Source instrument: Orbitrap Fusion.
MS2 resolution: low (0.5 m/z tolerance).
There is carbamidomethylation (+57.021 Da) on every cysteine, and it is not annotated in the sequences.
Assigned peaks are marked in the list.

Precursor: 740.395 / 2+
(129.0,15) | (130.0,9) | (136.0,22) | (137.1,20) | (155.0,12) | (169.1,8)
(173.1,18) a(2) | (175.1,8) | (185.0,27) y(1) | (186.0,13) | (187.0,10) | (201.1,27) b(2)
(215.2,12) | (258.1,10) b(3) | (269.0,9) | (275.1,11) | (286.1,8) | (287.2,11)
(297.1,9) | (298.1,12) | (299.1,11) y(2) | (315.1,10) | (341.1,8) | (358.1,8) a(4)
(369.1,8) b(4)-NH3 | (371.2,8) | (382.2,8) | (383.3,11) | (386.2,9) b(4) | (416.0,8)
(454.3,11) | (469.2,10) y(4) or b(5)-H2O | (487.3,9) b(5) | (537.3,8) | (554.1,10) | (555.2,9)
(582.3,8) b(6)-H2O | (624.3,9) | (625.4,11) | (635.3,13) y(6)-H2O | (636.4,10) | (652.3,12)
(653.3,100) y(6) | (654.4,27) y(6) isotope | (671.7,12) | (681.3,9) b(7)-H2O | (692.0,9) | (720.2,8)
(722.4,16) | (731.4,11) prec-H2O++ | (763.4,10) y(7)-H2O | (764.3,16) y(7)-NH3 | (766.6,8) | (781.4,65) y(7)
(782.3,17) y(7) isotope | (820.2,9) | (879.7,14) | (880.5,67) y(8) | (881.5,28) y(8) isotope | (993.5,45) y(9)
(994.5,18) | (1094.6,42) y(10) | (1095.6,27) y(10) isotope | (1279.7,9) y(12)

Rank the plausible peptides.
AEGQTLVQPSVANR[Label:13C(6)15N(4)]
Estimated probability: 0.99

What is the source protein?
Plakophilin-4 (PKP4, Q99569), residues 194 to 207.

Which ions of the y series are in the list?
y1, y2, y6, y7, y8, y9, y10 and y12.

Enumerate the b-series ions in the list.
b2, b3, b4 and b5.

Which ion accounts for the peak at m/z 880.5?
The peak at m/z 880.5 is the ion y(8), which here means the last 8 residues (VQPSVANR), charge 1+.